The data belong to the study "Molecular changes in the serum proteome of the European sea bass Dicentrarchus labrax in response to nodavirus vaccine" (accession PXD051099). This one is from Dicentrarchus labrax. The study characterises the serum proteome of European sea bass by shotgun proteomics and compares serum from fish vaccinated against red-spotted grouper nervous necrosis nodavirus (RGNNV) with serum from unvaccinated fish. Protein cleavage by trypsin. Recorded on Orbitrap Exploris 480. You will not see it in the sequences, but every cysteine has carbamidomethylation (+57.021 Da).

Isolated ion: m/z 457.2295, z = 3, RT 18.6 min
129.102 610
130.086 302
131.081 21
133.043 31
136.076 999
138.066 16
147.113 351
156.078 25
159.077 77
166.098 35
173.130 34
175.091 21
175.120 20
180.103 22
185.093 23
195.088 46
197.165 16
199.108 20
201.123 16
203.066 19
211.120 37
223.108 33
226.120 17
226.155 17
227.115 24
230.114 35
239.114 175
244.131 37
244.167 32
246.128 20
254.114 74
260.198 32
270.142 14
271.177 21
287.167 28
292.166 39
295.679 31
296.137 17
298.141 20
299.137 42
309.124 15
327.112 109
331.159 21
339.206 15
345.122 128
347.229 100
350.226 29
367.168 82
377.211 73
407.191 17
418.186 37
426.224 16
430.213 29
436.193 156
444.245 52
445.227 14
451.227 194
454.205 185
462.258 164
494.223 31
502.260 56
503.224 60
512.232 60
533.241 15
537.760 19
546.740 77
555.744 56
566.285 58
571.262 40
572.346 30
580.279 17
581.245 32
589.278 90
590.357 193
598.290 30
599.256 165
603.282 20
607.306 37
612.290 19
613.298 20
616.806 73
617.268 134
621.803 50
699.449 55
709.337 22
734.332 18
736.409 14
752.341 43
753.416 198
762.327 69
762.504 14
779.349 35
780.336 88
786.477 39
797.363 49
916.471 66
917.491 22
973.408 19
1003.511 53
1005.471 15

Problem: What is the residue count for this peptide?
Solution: A total of 12 residues.

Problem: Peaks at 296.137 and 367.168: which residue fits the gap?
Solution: Difference 71.031, in line with alanine (A) (residue mass 71.037).

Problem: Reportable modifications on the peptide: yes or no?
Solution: No, none to report.

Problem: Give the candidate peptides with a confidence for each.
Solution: HTGASYYKDSLK (near certain)

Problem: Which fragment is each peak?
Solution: 147.11 -> y1; 260.20 -> y2; 347.23 -> y3; 462.26 -> y4; 590.36 -> y5; 295.68 -> y5(2+); 753.42 -> y6; 377.21 -> y6(2+); 916.47 -> y7; 1003.51 -> y8; 502.26 -> y8(2+); 566.29 -> y10(2+); 616.81 -> y11(2+); 239.11 -> b2; 296.14 -> b3; 367.17 -> b4; 454.21 -> b5; 617.27 -> b6; 780.34 -> b7; 512.23 -> b9(2+); 555.74 -> b10(2+); 612.29 -> b11(2+); 129.10 -> y1-18; 130.09 -> y1-17; 444.25 -> y4-18; 445.23 -> y4-17; 572.35 -> y5-18; 287.17 -> y5-17(2+); 436.19 -> b5-18; 599.26 -> b6-18; 762.33 -> b7-18; 503.22 -> b9-18(2+); 546.74 -> b10-18(2+); 603.28 -> b11-18(2+); 211.12 -> a2; 752.34 -> a7; 451.23 -> prec-18(3+); 131.08 -> internal TG-28; 159.08 -> internal TG; 173.13 -> internal SL-28; 201.12 -> internal SL; 203.07 -> internal DS; 230.11 -> internal TGA; 244.13 -> internal KD; 292.17 -> internal YK; 331.16 -> internal KDS; 407.19 -> internal YKD; 494.22 -> internal YKDS; 136.08 -> immonium Y

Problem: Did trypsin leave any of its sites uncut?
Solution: The enzyme failed to cut after K8, giving a count of 1.

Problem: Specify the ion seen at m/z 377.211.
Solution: m/z 377.211 is labelled y6(2+), which refers to the last 6 residues (YKDSLK), charge 2+.

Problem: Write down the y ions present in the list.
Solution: y1, y2, y3, y4, y5, y6, y7, y8, y10 and y11.